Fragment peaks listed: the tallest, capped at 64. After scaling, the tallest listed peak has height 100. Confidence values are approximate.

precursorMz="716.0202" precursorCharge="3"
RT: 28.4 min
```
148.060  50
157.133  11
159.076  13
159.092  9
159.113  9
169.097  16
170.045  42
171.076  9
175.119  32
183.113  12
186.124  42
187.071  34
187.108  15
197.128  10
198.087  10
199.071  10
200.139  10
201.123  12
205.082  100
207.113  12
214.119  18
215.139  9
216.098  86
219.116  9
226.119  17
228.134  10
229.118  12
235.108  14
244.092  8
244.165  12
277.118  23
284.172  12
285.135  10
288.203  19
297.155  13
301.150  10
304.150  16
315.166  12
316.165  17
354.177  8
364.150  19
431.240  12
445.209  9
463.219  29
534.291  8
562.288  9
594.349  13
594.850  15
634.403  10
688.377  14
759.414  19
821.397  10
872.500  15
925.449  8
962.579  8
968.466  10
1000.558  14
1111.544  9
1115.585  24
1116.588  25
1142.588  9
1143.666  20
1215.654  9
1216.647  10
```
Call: VSFEVEQGQK[+57.0215]GPQASNVVGE - 35%
Neutral mass: 2145.039 Da
Labelled peaks: 148.060: y1, 159.113: a2, 169.097: b2-H2O, 187.071: y2-H2O, 187.108: b2, 205.082: y2, 297.155: internal-PQA, 301.150: internal-SNV, 304.150: y3, 316.165: b3-H2O, 354.177: internal-GPQA, 364.150: internal-SFE, 445.209: b4-H2O, 463.219: b4, 534.291: a5, 562.288: b5, 1142.588: y11

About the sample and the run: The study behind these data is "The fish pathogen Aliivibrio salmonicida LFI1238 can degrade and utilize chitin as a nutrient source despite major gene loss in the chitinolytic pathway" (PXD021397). Sample source (organism): Aliivibrio salmonicida LFI1238. The sample: strain: LFI1238; medium: minimal medium with 1% beta-chitin as sole carbon source; time: mid-exponential phase. Protease used: trypsin. Run on Q Exactive, fragmented with HCD.